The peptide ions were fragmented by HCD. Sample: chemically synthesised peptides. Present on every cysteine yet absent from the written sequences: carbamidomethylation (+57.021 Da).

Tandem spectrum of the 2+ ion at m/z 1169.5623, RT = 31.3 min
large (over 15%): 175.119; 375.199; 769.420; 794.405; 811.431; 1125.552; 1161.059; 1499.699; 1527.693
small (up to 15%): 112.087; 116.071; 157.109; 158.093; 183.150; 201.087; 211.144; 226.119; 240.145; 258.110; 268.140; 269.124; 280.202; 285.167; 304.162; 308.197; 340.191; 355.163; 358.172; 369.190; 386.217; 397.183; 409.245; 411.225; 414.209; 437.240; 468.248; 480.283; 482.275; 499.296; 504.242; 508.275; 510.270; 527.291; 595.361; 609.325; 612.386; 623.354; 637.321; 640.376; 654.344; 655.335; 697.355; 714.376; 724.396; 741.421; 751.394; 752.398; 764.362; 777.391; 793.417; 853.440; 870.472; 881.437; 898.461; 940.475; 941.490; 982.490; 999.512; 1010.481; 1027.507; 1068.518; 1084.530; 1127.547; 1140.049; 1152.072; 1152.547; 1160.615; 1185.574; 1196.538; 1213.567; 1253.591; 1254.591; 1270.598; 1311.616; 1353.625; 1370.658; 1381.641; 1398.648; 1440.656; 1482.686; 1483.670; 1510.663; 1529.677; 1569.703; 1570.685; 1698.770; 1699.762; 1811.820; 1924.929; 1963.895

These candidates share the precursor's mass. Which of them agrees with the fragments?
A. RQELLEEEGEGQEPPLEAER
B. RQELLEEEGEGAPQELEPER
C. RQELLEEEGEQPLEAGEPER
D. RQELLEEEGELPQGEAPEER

A, namely RQELLEEEGEGQEPPLEAER.

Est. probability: 99%
Assignments:
  811.43 y7
  1161.06 parent-NH3++
  175.12 y1
  1527.69 b13
  375.20 y3
  794.41 y7-NH3
  1499.70 a13
  1125.55 y10
  769.42 b6
  414.21 b3
  437.24 internal-EPPL
  1311.62 y12
  1027.51 b8
  1213.57 b10
  157.11 y1-H2O
  397.18 b3-NH3
  752.40 b6-NH3
  898.46 b7
  1510.66 b13-NH3
  112.09 immonium R-NH3
  640.38 b5
  637.32 internal-PPLEAE
  268.14 b2-NH3
  1440.66 y13
  999.51 a8
  1398.65 b12
  1185.57 a10
  510.27 b4-NH3
  714.38 y6
  308.20 internal-PPL
  870.47 a7
  527.29 b4
  741.42 a6
  1569.70 y14
  508.28 internal-PPLEA
  881.44 b7-NH3
  285.17 b2
  1270.60 b11
  1010.48 b8-NH3
  504.24 y4
  355.16 internal-QEP
  1196.54 b10-NH3
  386.22 a3
  158.09 y1-NH3
  1370.66 a12
  940.48 y8
  697.36 y6-NH3
  612.39 a5
  1924.93 y17
  623.35 b5-NH3
  793.42 y7-H2O
  1254.59 y11
  183.15 internal-PL-CO
  1084.53 b9
  211.14 internal-PL
  1068.52 y9
  1811.82 y16
  411.23 internal-PLEA
  304.16 y2
  201.09 internal-EA
  358.17 y3-NH3
  258.11 internal-QE
  499.30 a4